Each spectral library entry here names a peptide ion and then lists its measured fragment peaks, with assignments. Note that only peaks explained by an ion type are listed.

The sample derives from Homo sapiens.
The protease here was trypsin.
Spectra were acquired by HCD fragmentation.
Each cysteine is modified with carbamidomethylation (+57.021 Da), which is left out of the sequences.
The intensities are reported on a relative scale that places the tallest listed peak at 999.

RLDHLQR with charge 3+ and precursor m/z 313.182
84.045  136 immonium Q-NH3
86.097  800 immonium L/I
88.040  207 immonium D
101.072  71 immonium Q
110.072  999 immonium H
112.088  125 immonium R-NH3
127.087  70 b_2-NH3 2+
157.109  50 y_1-H2O
158.093  63 y_1-NH3
175.119  400 y_1
261.644  97 b_4 2+
277.165  72 y_4 2+
285.168  105 y_2-H2O
286.153  98 y_2-NH3
303.178  293 y_2
307.179  85 p-H2O 3+
368.191  44 b_3-NH3
385.220  480 b_3
416.263  314 y_3
522.279  145 b_4
Chance of being right: 99%

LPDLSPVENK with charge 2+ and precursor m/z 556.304
84.045  153 immonium E-H2O
84.082  322 immonium K-NH3
86.097  999 immonium L/I
87.056  73 immonium N
88.040  81 immonium D
102.055  126 immonium E
129.103  476 y_1-H2O
130.087  153 y_1-NH3
147.113  250 y_1
169.134  46 int PV-CO
173.128  42 int LS-CO
183.150  211 a_2
185.093  145 int SP
197.128  61 int PV
201.123  105 int LS
211.145  97 b_2
213.087  459 int PD
229.119  50 int DL
244.130  42 y_2-NH3
261.157  230 y_2
326.172  350 b_3
372.189  69 y_3-H2O
385.208  37 y_7-NH3 2+
390.200  85 y_3
413.205  129 int PDLS
490.757  59 y_9-H2O 2+
499.762  659 y_9 2+
526.287  38 b_5
569.294  43 y_5-NH3
586.322  395 y_5
673.354  288 y_6
786.439  177 y_7
851.450  44 b_8
901.464  276 y_8
998.517  86 y_9
Chance of being right: 99%

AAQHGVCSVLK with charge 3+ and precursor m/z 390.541
84.045  82 immonium Q-NH3
84.082  396 immonium K-NH3
86.097  999 immonium L/I
110.072  164 immonium H
115.087  146 a_2
129.103  404 y_1-H2O
130.087  328 y_1-NH3
143.082  44 b_2
147.113  655 y_1
215.140  91 y_4-NH3 2+
260.198  63 y_2
359.267  135 y_3
450.245  81 y_8 2+
505.764  37 y_9-NH3 2+
606.332  44 y_5
762.420  49 y_7
Chance of being right: 99%

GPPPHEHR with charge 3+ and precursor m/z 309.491
70.066  999 immonium P
84.045  278 immonium E-H2O
102.056  115 immonium E
110.072  259 immonium H
112.087  186 immonium R-NH3
127.087  375 a_2
155.082  124 b_2
158.093  185 y_1-NH3
175.120  831 y_1
289.645  141 y_4 2+
338.171  233 y_5 2+
386.696  156 y_6 2+
Chance of being right: 95%